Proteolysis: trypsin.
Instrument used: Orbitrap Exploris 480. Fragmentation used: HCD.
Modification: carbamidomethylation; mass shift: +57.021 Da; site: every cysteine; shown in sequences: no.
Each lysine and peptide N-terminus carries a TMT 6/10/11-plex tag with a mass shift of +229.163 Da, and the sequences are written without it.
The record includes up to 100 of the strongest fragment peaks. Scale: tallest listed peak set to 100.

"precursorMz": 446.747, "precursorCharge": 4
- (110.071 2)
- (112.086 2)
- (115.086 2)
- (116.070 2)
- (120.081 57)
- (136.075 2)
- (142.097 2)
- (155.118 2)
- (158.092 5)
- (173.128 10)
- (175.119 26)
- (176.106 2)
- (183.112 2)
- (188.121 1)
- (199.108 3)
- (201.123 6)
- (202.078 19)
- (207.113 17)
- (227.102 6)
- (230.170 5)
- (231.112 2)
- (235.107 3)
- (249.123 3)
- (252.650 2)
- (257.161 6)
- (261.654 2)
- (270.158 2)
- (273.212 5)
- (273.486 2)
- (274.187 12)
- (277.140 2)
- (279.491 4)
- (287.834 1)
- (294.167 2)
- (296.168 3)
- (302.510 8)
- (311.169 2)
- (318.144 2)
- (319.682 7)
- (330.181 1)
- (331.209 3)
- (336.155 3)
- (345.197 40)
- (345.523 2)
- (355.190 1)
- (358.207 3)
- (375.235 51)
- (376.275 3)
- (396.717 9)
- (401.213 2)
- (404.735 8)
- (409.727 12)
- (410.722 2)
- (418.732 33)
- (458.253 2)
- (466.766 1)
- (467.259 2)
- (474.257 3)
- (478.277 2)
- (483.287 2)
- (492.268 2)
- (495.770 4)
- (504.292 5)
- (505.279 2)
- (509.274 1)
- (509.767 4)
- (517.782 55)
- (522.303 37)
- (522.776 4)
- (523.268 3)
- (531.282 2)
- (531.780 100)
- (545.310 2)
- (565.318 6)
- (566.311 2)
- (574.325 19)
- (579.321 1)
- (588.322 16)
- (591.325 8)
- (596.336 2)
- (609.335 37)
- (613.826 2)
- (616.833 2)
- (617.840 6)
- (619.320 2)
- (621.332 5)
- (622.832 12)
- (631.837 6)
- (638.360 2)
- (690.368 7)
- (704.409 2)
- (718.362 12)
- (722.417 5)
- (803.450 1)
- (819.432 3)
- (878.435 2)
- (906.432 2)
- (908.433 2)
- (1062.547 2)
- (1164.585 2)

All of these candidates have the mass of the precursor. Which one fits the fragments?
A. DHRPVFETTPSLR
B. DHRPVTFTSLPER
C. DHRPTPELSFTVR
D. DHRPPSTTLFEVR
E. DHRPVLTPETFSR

DHRPTPELSFTVR, choice C. b and y ions that find a matching peak: 6 for A, 5 for B, 18 for C, 6 for D and 4 for E.

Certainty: very high
Interpreted peaks: 531.78 -> b7^2, 120.08 -> immonium F, 375.24 -> y3, 345.20 -> b1, 609.34 -> y5, 522.30 -> y4, 418.73 -> b5^2, 175.12 -> y1, 207.11 -> int SF-CO, 588.32 -> b8^2, 622.83 -> b9-H2O^2, 274.19 -> y2, 409.73 -> b5-H2O^2, 173.13 -> int LS-CO, 591.33 -> y5-H2O, 319.68 -> b3^2, 631.84 -> b9^2, 227.10 -> int PE, 201.12 -> int LS, 257.16 -> y2-NH3, 158.09 -> y1-NH3, 722.42 -> y6, 621.33 -> b3-NH3, 230.17 -> intact tag, 504.29 -> y4-H2O, 279.49 -> b5^3, 522.78 -> b7-H2O^2, 358.21 -> y3-NH3, 199.11 -> int PT, 296.17 -> y5-H2O^2, 235.11 -> int SF, 249.12 -> int FT, 819.43 -> b5-NH3, 523.27 -> b7-NH3^2, 336.16 -> int SFT, 1062.55 -> b7, 704.41 -> y6-H2O, 318.14 -> int SFT-H2O, 311.17 -> b3-NH3^2, 231.11 -> int FT-H2O, 467.26 -> b6^2, 492.27 -> int HRPT, 112.09 -> immonium R-NH3, 458.25 -> b6-H2O^2, 505.28 -> y4-NH3, 252.65 -> y4-H2O^2, 638.36 -> b3, 183.11 -> int LS-H2O, 110.07 -> immonium H, 261.65 -> y4^2, 294.17 -> int HR, 188.12 -> y3^2, 579.32 -> b8-H2O^2